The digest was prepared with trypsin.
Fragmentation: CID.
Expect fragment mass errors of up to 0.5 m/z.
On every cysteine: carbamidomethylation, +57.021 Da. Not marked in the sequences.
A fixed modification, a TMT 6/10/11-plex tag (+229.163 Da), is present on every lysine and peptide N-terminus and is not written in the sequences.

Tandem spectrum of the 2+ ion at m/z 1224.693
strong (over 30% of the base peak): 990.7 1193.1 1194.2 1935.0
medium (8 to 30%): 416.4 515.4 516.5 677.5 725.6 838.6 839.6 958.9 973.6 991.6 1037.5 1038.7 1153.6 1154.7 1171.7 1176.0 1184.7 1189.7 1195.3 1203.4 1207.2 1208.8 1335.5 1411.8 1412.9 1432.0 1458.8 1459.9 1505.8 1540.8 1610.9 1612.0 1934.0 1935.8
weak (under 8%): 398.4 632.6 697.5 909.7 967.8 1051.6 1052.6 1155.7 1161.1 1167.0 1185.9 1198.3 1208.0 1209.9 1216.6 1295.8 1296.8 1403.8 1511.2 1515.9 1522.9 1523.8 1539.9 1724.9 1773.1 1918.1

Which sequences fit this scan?
  VSVPLIAQGNSYPSETTVK (firm, 99%)

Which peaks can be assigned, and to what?
398.4 b2-H2O | 416.4 b2 | 515.4 b3 | 516.5 b3+i | 677.5 y4 | 725.6 b5 | 838.6 b6 | 839.6 b6+i | 909.7 b7 | 967.8 y16^2 | 973.6 y7-NH3 | 990.7 y7 | 991.6 y7+i | 1051.6 y18-H2O^2 | 1153.6 y8 | 1208.8 b10 | 1209.9 b10+i | 1295.8 b11 | 1411.8 y11 | 1458.8 b12 | 1459.9 b12+i | 1522.9 y12-NH3 | 1539.9 y12 | 1610.9 y13 | 1934.0 y16

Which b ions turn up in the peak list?
b2, b3, b5, b6, b7, b10, b11 and b12.

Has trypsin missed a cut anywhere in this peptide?
There are none.

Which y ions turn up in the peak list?
y4, y7, y8, y11, y12, y13 and y16.